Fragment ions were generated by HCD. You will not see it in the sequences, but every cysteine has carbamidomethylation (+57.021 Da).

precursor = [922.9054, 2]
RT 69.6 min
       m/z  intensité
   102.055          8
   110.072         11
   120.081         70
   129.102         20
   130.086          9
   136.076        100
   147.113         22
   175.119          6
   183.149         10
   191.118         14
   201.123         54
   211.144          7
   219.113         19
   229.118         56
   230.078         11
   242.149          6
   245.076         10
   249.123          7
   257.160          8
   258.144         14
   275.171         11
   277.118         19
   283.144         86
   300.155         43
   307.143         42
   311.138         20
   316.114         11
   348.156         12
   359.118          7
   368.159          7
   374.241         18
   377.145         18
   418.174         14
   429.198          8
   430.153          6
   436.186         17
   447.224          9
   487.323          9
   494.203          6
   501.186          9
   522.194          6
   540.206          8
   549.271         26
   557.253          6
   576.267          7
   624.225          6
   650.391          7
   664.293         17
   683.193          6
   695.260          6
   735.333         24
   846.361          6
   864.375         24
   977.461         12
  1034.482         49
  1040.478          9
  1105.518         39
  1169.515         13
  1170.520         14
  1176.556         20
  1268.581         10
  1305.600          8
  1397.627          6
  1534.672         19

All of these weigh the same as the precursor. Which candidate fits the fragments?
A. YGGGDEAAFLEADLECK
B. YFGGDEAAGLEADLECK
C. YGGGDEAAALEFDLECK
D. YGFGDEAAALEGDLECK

Answer: B
Matched fragment ions of the b and y series: 8 for A, 16 for B, 5 for C and 11 for D.

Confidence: 99%
Peak annotations: 147.11 = y1, 307.14 = y2, 436.19 = y3, 549.27 = y4, 664.29 = y5, 735.33 = y6, 864.38 = y7, 977.46 = y8, 1034.48 = y9, 1105.52 = y10, 1176.56 = y11, 1305.60 = y12, 1534.67 = y15, 311.14 = b2, 368.16 = b3, 540.21 = b5, 129.10 = y1-H2O, 130.09 = y1-NH3, 418.17 = y3-H2O, 846.36 = y7-H2O, 522.19 = b5-H2O, 283.14 = a2, 201.12 = internal-DL-CO, 229.12 = internal-DL, 230.08 = internal-GGD, 242.15 = internal-AGL, 245.08 = internal-DE, 300.16 = internal-GLE, 316.11 = internal-DEA, 359.12 = internal-GGDE, 377.15 = internal-FGGD, 429.20 = internal-LEAD, 102.06 = immonium E, 120.08 = immonium F, 136.08 = immonium Y